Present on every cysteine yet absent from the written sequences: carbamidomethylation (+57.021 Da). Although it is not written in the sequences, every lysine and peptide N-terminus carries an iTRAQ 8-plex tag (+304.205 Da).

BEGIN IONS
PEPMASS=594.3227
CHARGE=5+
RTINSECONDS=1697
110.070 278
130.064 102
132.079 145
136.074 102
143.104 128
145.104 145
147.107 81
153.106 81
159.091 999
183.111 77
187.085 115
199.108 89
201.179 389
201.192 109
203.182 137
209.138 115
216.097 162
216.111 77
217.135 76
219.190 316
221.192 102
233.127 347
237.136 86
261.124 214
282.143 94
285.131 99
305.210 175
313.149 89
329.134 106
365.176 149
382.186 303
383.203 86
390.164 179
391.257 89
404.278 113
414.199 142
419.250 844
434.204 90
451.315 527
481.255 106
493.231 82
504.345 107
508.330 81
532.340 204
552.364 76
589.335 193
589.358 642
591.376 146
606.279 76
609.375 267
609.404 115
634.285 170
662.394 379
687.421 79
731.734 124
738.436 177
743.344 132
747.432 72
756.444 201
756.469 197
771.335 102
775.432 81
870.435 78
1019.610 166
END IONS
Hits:
1) NLGWPYEPFHVPEDVKK	0.90
Formula: C119[13C]21H211N32[15N]3O35
Calculated monoisotopic mass: 2966.6422 Da
Precursor error: -21.9 ppm
Intensity explained: 46%
Bonds covered: 6 of 16
Observed mass: 2966.577 Da
Peak identities:
451.315 → y1
662.394 → y6^2+
731.734 → y13^3+
419.250 → b1
532.340 → b2
589.358 → b3
775.432 → b4
391.257 → a1
504.345 → a2
382.186 → int PFH
390.164 → int PYE
634.285 → int PYEPF
771.335 → int PYEPFH
110.070 → immonium H
136.074 → immonium Y
159.091 → immonium W
305.210 → intact tag

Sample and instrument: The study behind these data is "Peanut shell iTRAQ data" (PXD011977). Biological source: Arachis hypogaea. For digestion, trypsin was used. Tandem mass spectra were obtained on TripleTOF 5600.